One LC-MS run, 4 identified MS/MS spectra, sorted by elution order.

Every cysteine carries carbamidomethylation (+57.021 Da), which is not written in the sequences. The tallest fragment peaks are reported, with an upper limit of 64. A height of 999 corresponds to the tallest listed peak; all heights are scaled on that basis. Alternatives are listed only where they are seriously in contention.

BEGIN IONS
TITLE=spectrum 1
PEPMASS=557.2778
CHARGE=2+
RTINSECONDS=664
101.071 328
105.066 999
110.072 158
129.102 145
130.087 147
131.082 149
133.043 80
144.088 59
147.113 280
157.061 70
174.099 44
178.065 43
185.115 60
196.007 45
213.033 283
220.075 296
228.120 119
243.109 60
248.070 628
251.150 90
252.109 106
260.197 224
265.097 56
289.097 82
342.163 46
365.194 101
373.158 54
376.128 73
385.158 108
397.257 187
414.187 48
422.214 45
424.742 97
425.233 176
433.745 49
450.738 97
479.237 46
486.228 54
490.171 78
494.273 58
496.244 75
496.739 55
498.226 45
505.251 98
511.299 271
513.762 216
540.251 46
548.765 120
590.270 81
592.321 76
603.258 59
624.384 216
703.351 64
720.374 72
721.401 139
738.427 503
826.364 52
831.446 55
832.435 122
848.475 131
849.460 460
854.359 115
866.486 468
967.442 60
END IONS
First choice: SCQNLNHLK
Posterior probability: 0.99
Fragment assignments: {"101.071": "imm. Q", "110.072": "imm. H", "129.102": "y1-18", "130.087": "y1-17", "133.043": "imm. C(cam)", "147.113": "y1", "220.075": "a2", "243.109": "int QN", "248.070": "b2", "251.150": "int HL", "252.109": "int NH", "260.197": "y2", "289.097": "int CQ", "365.194": "int LNH", "376.128": "b3", "397.257": "y3", "425.233": "y7-17^2", "433.745": "y7^2", "479.237": "int NLNH", "490.171": "b4", "494.273": "y4-17", "505.251": "y8-17^2", "511.299": "y4", "513.762": "y8^2", "548.765": "prec-17^2", "603.258": "b5", "624.384": "y5", "721.401": "y6-17", "738.427": "y6", "826.364": "a7", "849.460": "y7-17", "854.359": "b7", "866.486": "y7", "967.442": "b8"}

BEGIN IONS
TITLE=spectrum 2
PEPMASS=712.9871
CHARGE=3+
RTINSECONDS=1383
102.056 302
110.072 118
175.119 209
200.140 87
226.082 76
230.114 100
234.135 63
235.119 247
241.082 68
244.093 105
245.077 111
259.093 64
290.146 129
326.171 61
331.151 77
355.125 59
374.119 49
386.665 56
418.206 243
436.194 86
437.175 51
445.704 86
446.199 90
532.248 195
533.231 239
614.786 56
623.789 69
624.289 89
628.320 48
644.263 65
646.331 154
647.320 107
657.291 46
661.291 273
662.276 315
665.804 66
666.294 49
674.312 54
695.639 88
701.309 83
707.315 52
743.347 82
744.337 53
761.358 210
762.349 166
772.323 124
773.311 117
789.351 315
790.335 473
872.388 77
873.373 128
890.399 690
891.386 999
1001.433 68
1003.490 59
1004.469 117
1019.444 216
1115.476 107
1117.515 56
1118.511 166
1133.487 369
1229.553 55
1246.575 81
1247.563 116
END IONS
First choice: HPNSPLDEENLTQEN(deam)QDR
Posterior probability: 0.85
Lower-ranked matches: HPNSPLDEENLTQ(deam)ENQDR (prob. 0.05); HPNSPLDEENLTQENQ(deam)DR (prob. 0.05)
Too few site-determining ions to place the modification firmly.
Fragment assignments for the first candidate: {"102.056": "imm. E", "110.072": "imm. H", "175.119": "y1", "226.082": "int EN-18", "230.114": "int TQ", "235.119": "b2", "241.082": "int EE-18", "244.093": "int EN", "245.077": "int DE", "259.093": "int EE", "290.146": "y2", "326.171": "int PLD", "331.151": "b3-18", "374.119": "int DEE", "386.665": "y6-18^2", "418.206": "y3", "436.194": "b4", "445.704": "b8^2", "446.199": "y7^2", "533.231": "y4", "614.786": "b11-18^2", "623.789": "b11^2", "624.289": "b11^2 13C", "628.320": "b6-18", "644.263": "y5-18", "646.331": "b6", "662.276": "y5", "665.804": "b12-17^2", "674.312": "b12^2", "707.315": "prec-17^3", "743.347": "b7-18", "744.337": "b7-17", "761.358": "b7", "772.323": "y6-18", "773.311": "y6-17", "790.335": "y6", "872.388": "b8-18", "873.373": "b8-17", "890.399": "b8", "891.386": "y7", "1001.433": "b9-18", "1004.469": "y8", "1019.444": "b9", "1115.476": "b10-18", "1118.511": "y9", "1133.487": "b10", "1229.553": "b11-17", "1246.575": "b11", "1247.563": "y10"}

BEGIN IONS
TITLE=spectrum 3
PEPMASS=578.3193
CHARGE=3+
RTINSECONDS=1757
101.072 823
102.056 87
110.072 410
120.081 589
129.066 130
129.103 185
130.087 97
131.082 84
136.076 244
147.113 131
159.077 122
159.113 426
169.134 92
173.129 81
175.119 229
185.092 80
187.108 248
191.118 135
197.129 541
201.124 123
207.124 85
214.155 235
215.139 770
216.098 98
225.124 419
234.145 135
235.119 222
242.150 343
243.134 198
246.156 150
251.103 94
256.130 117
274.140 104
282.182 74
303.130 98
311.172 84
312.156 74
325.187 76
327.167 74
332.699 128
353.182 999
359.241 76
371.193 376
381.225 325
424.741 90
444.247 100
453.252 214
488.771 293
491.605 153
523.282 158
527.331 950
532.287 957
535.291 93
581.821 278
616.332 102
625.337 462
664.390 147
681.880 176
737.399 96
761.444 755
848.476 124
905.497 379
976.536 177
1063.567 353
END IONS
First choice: ELQLSVSAGSPHPAIAR
Posterior probability: 0.99
Fragment assignments: {"101.072": "imm. Q", "102.056": "a1", "110.072": "imm. H", "129.066": "int AG", "131.082": "int SA-28", "159.077": "int SA", "159.113": "int SV-28", "173.129": "int LS-28", "175.119": "y1", "185.092": "int SP", "187.108": "int SV", "201.124": "int LS", "207.124": "int PH-28", "214.155": "int LQ-28", "215.139": "a2", "216.098": "int SAG", "225.124": "b2-18", "235.119": "int PH", "242.150": "int LQ", "243.134": "b2", "246.156": "y2", "256.130": "int SVS-18", "274.140": "int SVS", "282.182": "int PAI", "303.130": "int SAGS", "332.699": "y6^2", "353.182": "b3-18", "359.241": "y3", "371.193": "b3", "381.225": "y7^2", "424.741": "y8^2", "444.247": "y9-18^2", "453.252": "y9^2", "488.771": "y10^2", "523.282": "y11-18^2", "527.331": "y5", "532.287": "y11^2", "581.821": "y12^2", "616.332": "y13-18^2", "625.337": "y13^2", "664.390": "y6", "681.880": "y14^2", "737.399": "y15-17^2", "761.444": "y7", "848.476": "y8", "905.497": "y9", "976.536": "y10", "1063.567": "y11"}

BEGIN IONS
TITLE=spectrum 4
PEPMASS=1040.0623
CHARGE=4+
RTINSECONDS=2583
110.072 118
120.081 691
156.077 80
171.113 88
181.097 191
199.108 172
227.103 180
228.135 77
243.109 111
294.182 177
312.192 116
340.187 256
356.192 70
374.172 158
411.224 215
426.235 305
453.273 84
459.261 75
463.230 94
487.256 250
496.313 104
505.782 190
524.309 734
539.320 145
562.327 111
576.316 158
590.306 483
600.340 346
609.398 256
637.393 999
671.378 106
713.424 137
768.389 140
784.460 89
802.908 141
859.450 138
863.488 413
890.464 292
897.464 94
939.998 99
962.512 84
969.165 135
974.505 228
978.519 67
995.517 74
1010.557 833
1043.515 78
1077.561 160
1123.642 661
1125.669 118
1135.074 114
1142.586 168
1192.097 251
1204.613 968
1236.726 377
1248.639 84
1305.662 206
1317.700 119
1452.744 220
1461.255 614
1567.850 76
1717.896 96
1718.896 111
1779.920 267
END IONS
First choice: LPEIAIPEFIIPTLNLNDFQVPDLHIPEFQLPHISH
Posterior probability: 0.99
Fragment assignments: {"110.072": "imm. H", "120.081": "imm. F", "156.077": "y1", "171.113": "int PT-28", "181.097": "int PT-18", "199.108": "int PT", "227.103": "int PE", "228.135": "int LN", "243.109": "y2", "312.192": "a3", "340.187": "b3", "356.192": "y3", "374.172": "int PEF", "411.224": "int PEIA", "426.235": "int PTLN", "453.273": "b4", "463.230": "int PDLH", "487.256": "int IPEF", "496.313": "a5", "524.309": "b5", "539.320": "int PTLNL", "576.316": "int PDLHI", "590.306": "y5", "600.340": "int PEFII", "609.398": "a6", "637.393": "b6", "863.488": "b8", "890.464": "y15^2", "939.998": "y16^2", "974.505": "y25^3", "978.519": "y8", "995.517": "y17-17^2", "1010.557": "b9", "1077.561": "y18^2", "1123.642": "b10", "1135.074": "y19^2", "1192.097": "y20^2", "1204.613": "y10", "1236.726": "b11", "1248.639": "y21^2", "1305.662": "y22^2", "1317.700": "y11", "1452.744": "y25-17^2", "1461.255": "y25^2", "1567.850": "y13", "1779.920": "y15"}

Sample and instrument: organism=Homo sapiens. Fragmentation type: HCD.